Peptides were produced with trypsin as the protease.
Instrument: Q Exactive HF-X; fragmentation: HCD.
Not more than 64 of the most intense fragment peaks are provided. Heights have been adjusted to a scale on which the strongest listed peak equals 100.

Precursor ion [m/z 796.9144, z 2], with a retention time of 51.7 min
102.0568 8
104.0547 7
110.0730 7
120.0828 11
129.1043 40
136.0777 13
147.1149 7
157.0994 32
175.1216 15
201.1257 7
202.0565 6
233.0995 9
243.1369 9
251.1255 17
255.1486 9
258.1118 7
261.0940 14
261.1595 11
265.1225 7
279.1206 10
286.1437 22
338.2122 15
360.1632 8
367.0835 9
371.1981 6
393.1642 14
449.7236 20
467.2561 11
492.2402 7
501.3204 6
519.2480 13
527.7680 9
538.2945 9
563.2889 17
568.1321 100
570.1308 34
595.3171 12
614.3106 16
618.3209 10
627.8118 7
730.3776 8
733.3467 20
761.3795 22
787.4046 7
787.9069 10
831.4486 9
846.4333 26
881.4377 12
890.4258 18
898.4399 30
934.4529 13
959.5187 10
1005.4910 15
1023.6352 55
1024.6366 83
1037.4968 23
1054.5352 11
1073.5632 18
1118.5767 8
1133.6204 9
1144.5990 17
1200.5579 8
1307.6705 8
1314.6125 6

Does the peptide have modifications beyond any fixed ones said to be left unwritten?
No.

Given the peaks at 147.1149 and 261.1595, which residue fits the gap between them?
With a residue mass of 114.0429, asparagine (N) matches the gap of 114.0446.

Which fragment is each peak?
147.11  y1 +K
261.16  y2 +N
519.25  y4 +EE
618.32  y5 +V
733.35  y6 +D
846.43  y7 +L
959.52  y8 +L
1073.56  y9 +N
1144.60  y10 +A
1307.67  y11 +Y
157.10  b2 +GV
286.14  b3 +E
129.10  a2
787.91  parent-H2O++
102.06  E immonium
136.08  Y immonium

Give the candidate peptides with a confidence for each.
GVEYANLLDVEENK, 0.90

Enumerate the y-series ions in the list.
y1, y2, y4, y5, y6, y7, y8, y9, y10 and y11.